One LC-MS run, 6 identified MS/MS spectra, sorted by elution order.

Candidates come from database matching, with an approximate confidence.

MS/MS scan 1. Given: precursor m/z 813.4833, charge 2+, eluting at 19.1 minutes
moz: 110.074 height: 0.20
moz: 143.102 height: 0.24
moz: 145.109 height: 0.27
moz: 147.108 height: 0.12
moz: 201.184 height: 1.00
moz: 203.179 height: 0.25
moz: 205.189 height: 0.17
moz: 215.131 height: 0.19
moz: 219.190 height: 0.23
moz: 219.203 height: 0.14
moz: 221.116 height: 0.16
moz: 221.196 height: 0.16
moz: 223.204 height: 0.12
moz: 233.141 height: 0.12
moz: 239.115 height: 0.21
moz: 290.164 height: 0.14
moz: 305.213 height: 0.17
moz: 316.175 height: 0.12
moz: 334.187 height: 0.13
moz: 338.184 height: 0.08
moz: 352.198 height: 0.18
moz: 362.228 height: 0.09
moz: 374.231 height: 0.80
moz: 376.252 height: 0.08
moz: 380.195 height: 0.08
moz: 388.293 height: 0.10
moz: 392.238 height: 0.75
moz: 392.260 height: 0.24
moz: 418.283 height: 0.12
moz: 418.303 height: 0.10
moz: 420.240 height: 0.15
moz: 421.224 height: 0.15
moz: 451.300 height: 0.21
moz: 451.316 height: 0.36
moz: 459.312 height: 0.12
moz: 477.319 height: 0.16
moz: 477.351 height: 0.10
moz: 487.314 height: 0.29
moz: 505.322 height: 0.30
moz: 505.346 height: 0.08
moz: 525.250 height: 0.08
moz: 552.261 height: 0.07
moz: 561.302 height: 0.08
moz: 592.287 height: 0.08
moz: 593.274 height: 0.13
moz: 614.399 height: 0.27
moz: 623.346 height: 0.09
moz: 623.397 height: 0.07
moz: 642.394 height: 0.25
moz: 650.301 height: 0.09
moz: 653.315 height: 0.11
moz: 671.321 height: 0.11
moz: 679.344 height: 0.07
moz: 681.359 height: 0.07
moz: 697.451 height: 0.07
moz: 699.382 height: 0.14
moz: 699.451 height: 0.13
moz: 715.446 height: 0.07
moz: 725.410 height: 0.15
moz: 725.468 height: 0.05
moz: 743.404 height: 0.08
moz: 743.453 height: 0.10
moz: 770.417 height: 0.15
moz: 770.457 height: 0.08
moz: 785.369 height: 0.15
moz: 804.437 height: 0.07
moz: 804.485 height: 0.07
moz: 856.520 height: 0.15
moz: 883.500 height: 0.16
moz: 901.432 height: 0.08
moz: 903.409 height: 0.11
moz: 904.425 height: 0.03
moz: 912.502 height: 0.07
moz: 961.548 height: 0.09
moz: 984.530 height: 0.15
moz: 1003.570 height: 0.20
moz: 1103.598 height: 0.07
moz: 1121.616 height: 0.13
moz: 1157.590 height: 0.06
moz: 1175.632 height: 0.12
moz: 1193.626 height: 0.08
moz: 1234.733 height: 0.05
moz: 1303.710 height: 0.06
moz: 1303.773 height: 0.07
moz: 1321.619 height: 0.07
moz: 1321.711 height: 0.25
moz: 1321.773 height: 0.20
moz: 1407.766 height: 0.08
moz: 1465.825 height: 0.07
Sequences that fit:
#1 [iTRAQ8plex]-SIHTLFGDK[iTRAQ8plex] (confidence 0.90)
#2 [iTRAQ8plex]-SLHTLFGDK[iTRAQ8plex] (confidence 0.05)
These differ only by I and L, which have the same mass.
Bonds covered: 6 of 8 | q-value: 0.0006
Explained peaks under the best match:
ion	m/z
intact tag	305.213
int. IHT-H2O	334.187
int. IHT	352.198
b1	392.238
y1	451.316
b2-H2O	487.314
b2	505.322
a3	614.399
b3	642.394
parent-H2O(2+)	804.485
b5	856.520
b6	1003.570
y7-H2O	1103.598
y7	1121.616
b8	1175.632
y8	1234.733

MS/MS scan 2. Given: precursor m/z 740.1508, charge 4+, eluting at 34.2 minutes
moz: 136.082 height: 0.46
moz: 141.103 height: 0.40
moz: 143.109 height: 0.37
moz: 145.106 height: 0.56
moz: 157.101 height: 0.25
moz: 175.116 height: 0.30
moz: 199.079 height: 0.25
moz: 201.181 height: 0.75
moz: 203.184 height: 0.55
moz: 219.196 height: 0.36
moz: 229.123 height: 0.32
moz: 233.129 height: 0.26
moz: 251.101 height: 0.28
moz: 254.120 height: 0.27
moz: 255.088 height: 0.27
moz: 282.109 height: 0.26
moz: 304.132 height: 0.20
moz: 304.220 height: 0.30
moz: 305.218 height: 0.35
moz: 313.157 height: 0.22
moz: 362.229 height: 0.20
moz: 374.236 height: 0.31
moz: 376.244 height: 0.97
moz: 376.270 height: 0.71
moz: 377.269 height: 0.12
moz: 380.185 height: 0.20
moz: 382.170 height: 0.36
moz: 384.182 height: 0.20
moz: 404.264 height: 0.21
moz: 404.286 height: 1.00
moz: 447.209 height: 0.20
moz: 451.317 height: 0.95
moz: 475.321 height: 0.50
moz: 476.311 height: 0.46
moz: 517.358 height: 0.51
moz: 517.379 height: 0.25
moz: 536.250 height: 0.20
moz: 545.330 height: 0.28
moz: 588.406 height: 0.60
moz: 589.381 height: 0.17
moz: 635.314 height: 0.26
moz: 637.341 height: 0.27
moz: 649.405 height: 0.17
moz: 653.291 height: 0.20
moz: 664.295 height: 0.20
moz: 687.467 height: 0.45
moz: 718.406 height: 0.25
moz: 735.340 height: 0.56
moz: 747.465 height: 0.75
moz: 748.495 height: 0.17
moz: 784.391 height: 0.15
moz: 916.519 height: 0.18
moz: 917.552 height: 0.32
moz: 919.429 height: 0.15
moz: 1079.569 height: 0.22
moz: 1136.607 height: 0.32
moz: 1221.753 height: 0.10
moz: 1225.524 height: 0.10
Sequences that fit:
#1 [iTRAQ8plex]-VIAVNDYGFGTPSSPSQSVPAQK[iTRAQ8plex] (confidence 0.90)
Bonds covered: 7 of 22 | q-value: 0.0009
Explained peaks:
ion	m/z
y4(2+)	374.236
b1	404.286
y1	451.317
b2	517.358
b3	588.406
b4	687.467
y4	747.465
b8	1136.607

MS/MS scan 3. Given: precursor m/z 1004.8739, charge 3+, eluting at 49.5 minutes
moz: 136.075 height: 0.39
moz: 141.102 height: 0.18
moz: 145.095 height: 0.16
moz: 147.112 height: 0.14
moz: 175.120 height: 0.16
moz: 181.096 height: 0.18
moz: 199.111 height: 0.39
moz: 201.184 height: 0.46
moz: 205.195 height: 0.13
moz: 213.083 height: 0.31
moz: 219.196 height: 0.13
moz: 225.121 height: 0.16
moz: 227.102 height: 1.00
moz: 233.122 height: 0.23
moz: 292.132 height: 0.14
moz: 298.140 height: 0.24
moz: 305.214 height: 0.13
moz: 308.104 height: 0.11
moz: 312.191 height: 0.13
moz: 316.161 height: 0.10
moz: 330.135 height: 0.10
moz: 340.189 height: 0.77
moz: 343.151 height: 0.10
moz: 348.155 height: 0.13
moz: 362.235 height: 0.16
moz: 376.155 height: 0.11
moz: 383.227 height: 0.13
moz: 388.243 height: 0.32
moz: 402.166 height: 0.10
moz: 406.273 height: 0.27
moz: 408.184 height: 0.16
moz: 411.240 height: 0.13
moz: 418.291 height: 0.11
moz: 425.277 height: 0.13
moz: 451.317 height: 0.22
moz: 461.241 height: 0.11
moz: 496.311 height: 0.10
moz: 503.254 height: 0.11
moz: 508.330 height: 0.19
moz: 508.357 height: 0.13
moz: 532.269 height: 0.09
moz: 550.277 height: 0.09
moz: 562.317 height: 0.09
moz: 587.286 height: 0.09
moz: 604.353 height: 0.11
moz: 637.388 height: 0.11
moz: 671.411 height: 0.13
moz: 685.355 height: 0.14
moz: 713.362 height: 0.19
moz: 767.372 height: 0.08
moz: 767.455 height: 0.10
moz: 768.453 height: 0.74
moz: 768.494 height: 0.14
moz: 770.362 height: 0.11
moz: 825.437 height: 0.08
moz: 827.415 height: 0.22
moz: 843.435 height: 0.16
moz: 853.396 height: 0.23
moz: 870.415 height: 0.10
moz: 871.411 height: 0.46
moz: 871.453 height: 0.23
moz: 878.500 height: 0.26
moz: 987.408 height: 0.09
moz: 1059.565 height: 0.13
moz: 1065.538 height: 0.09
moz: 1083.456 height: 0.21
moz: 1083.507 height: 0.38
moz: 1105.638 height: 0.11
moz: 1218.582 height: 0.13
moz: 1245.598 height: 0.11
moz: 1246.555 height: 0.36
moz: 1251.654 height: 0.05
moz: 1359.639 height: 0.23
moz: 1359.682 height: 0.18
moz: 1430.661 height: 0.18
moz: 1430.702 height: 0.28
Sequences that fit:
#1 [iTRAQ8plex]-TFC[Carbamidomethyl]GTPDYIAPEIIAYQPYGK[iTRAQ8plex] (confidence 0.99)
Bonds covered: 10 of 20 | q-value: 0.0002
Explained peaks:
ion	m/z
imm Y	136.075
int. APE	298.140
intact tag	305.214
int. PEI	340.189
y1	451.317
y2	508.330
y3	671.411
a3	685.355
b3	713.362
y4	768.453
y6	1059.565
b7	1083.507
b8	1246.555
b9	1359.639
b10	1430.702

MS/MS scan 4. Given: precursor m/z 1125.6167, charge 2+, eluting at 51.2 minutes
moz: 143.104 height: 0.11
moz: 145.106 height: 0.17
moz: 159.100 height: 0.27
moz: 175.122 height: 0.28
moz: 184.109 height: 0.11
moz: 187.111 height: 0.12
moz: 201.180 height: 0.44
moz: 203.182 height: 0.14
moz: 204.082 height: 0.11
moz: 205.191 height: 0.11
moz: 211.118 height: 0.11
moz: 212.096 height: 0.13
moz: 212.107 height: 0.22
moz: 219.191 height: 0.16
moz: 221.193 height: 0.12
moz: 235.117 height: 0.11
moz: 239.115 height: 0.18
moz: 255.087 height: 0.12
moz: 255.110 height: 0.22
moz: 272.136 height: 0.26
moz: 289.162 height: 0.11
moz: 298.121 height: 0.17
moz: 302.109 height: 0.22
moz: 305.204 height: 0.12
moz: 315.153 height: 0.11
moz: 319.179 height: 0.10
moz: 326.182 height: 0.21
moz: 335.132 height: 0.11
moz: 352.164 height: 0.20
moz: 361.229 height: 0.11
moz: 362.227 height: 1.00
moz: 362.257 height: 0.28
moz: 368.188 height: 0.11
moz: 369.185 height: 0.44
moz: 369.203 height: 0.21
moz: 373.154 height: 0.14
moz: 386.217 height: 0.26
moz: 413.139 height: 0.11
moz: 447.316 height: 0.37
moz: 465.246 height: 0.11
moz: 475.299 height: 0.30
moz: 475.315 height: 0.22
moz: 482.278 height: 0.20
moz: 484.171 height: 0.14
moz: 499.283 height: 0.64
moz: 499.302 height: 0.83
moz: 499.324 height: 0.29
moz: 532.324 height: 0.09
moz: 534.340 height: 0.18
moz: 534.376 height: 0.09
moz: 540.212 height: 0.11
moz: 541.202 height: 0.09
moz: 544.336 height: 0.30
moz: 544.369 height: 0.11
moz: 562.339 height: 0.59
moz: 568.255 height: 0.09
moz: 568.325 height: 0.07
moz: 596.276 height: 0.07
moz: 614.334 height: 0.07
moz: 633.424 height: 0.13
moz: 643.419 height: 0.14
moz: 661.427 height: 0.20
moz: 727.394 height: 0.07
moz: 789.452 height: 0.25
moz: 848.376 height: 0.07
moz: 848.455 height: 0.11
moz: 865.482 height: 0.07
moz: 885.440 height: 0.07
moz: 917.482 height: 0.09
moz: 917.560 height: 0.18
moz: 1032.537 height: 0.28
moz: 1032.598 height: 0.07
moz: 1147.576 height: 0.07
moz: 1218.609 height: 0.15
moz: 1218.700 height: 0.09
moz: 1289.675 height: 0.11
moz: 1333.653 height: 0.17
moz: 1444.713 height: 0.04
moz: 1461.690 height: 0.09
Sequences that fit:
#1 [iTRAQ8plex]-GLSVQQWDAIYADLPNR (confidence 0.99)
Bonds covered: 14 of 16 | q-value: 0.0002
Explained peaks:
ion	m/z
y1	175.122
y2-NH3	272.136
y2	289.162
b1	362.227
y3-NH3	369.185
int. WDA	373.154
y3	386.217
a2	447.316
b2	475.315
y4-NH3	482.278
y4	499.302
b3-H2O	544.336
b3	562.339
y5	614.334
a4	633.424
b4-H2O	643.419
b4	661.427
y9	1032.537
y10	1147.576
b9	1289.675
y11	1333.653
y12-NH3	1444.713
y12	1461.690

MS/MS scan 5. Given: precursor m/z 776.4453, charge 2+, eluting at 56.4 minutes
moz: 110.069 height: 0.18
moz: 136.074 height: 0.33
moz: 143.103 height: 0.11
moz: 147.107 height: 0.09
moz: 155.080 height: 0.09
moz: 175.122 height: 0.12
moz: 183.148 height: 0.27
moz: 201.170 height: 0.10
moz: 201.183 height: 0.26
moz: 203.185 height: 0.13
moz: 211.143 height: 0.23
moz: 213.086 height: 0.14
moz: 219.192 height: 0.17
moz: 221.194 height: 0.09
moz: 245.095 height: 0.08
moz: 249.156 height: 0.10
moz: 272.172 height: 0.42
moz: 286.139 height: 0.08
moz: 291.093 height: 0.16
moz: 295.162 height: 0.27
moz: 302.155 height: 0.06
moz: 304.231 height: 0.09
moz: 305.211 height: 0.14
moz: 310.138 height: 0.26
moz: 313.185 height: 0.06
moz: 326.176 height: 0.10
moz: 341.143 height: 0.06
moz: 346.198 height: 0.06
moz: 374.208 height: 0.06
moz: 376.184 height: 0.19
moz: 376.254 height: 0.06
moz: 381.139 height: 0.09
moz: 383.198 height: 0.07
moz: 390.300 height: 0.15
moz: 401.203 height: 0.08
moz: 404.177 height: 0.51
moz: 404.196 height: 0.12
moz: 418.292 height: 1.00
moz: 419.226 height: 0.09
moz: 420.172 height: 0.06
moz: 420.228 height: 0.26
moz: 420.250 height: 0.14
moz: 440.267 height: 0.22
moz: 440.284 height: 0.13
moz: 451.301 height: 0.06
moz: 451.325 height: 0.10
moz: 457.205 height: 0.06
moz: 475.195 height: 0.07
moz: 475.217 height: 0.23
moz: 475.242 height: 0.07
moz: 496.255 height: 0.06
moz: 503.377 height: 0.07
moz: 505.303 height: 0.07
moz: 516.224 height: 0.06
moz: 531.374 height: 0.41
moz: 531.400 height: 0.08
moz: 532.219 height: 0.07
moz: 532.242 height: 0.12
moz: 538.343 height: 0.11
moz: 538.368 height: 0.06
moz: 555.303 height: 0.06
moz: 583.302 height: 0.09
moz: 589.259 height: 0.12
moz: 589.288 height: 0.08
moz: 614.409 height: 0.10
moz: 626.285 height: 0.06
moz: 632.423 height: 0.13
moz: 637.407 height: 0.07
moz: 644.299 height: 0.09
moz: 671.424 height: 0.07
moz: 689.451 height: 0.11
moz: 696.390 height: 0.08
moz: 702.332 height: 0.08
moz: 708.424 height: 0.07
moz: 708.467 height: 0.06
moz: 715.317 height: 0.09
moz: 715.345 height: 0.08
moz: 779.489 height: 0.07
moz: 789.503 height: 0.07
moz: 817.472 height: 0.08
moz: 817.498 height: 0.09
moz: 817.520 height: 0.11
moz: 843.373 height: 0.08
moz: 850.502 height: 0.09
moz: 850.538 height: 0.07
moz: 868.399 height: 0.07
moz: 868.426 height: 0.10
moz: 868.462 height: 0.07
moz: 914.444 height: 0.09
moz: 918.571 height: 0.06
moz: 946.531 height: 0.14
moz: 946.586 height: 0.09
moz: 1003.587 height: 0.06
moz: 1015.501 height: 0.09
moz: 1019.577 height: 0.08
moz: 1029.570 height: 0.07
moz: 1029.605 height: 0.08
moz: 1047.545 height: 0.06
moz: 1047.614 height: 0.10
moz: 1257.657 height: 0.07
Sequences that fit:
#1 [iTRAQ8plex]-LLTGQETPLYI (confidence 0.99)
Bonds covered: 8 of 10 | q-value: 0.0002
Explained peaks:
ion	m/z
imm Y	136.074
y2	295.162
intact tag	305.211
a1	390.300
b1	418.292
a2	503.377
y4	505.303
b2	531.374
b3-H2O	614.409
b3	632.423
b4-H2O	671.424
b4	689.451
a5	789.503
b5	817.498
b6	946.531
b7-H2O	1029.570

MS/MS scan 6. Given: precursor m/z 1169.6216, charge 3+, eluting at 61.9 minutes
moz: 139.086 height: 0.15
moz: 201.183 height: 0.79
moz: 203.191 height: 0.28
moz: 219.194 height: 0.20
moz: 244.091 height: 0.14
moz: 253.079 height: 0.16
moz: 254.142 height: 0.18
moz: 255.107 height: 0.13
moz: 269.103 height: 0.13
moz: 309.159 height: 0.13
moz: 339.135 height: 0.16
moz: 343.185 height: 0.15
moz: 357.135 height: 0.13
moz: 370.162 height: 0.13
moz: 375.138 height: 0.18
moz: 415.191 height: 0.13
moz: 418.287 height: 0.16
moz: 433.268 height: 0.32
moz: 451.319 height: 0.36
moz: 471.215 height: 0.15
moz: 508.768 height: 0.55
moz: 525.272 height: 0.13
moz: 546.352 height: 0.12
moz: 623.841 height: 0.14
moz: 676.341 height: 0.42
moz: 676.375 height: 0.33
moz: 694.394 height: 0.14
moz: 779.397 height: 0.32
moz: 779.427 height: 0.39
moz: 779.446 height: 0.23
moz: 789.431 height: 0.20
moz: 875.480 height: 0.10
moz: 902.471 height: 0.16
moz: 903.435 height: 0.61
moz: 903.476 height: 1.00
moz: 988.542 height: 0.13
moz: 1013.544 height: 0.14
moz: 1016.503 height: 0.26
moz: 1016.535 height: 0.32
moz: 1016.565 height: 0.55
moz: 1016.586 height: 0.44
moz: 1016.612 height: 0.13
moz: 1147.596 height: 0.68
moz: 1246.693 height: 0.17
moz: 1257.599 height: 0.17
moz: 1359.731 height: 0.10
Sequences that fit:
#1 [iTRAQ8plex]-QQDLNIMVLASSSTVVMQDESFPAC[Carbamidomethyl]K[iTRAQ8plex] (confidence 0.90)
Bonds covered: 10 of 25 | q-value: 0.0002
Explained peaks:
ion	m/z
b1	433.268
y1	451.319
int. QDLN	471.215
y4	779.446
b4	789.431
a5	875.480
b5	903.476
y6	1013.544
b6	1016.565
b7	1147.596
b8	1246.693
y8	1257.599

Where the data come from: The origin of the sample is Rattus norvegicus. The study looks for brain proteins altered in sepsis-associated encephalopathy in a rat model. Rats got cecal ligation and puncture (CLP) or sham surgery, whole brains were taken 24 h later, and pooled brain lysates from both groups were compared by isobaric-labelled quantitative proteomics. Conditions of this sample: strain: Sprague-Dawley; material: whole brain tissue; time: 24 h after surgery; mixed groups: cecal ligation and puncture sepsis and sham surgery. Proteolysis: trypsin. The mass spectrometer was TripleTOF 5600.